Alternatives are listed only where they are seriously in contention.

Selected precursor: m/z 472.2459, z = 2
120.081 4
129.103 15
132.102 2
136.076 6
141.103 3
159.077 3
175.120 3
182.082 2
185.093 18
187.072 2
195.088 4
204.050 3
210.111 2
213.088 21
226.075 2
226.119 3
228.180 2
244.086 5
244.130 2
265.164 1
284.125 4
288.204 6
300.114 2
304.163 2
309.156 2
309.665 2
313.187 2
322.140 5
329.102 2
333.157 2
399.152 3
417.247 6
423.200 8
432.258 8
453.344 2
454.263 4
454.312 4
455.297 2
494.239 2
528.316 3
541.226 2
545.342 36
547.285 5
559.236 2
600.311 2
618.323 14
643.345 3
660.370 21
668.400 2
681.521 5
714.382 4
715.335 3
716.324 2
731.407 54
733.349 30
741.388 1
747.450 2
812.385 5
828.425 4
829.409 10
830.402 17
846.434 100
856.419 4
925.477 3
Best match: PDADKERL - 99%
Modified residues: none; Mass error: +0.2 ppm; Bond coverage: 7 of 7; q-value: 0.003; Protein match: Alpha-actinin-1 (ACTN1, P12814); Residues: 559-566; Taxon: Homo sapiens; Observed mass: 942.477 Da; Residues whose order the peaks leave open: none
Marked peaks: 132.102 (y1+) | 159.077 (int DA-CO) | 185.093 (a2+) | 187.072 (int DA) | 213.088 (b2+) | 244.130 (int DK) | 284.125 (b3+) | 288.204 (y2+) | 399.152 (b4+) | 417.247 (y3+) | 528.316 (y4-NH3+) | 545.342 (y4+) | 643.345 (y5-NH3+) | 660.370 (y5+) | 714.382 (y6-NH3+) | 731.407 (y6+) | 812.385 (b7+) | 828.425 (y7-H2O+) | 829.409 (y7-NH3+) | 846.434 (y7+)

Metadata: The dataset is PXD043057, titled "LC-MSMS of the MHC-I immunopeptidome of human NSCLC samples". The biological source of the sample is Homo sapiens. Sample details: material: lung tumor tissue; clinical group: non-small cell lung carcinoma; extract: MHC class I immunoprecipitation (W6/32), eluted peptides. Take into account that no protease digestion was applied to these peptides. The instrument in this experiment was orbitrap.